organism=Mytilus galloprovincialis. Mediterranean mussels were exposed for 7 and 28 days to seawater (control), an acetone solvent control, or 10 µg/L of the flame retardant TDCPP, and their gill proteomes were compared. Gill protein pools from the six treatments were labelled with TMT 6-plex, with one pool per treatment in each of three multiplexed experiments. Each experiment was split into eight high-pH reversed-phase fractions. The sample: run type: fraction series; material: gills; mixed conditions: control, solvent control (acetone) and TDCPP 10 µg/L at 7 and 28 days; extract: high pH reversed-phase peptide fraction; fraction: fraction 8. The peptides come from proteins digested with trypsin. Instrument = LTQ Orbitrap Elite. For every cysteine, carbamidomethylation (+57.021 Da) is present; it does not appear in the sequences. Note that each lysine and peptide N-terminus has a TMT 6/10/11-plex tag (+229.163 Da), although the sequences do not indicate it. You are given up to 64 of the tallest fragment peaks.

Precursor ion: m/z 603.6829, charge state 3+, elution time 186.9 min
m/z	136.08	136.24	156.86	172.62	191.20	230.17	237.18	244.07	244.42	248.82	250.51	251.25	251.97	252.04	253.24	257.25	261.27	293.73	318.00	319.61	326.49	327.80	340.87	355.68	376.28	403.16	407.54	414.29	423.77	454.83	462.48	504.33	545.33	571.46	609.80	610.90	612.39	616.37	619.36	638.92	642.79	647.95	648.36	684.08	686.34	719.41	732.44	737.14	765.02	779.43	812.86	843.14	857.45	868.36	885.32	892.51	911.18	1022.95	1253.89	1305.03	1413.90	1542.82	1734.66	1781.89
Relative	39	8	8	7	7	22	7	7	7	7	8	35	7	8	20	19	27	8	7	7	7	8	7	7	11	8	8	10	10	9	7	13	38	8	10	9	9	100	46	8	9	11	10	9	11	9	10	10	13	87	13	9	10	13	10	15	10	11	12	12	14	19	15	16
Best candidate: AIMAYLNAIDQK
Certainty: almost certain, 99%
Elemental formula: C76[13C]8H139N17[15N]2O22S
Theoretical neutral mass: 1808.0272 Da
Matched intensity: 41%
Bonds covered: 9 of 11
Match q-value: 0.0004
Protein: Glycine cleavage system P protein (MGAL_10B068987, A0A8B6EPE6)
Residues: 239-250
Protein's organism: Mytilus galloprovincialis
Stretches of unproven order: A1-I2, N7-A8
What each peak is: Y immonium (136.08) | whole tag (230.17) | y1 (376.28) | b2 (414.29) | y2 (504.33) | b3 (545.33) | b4 (616.37) | y3 (619.36) | y4 (732.44) | b5 (779.43) | b6 (892.51)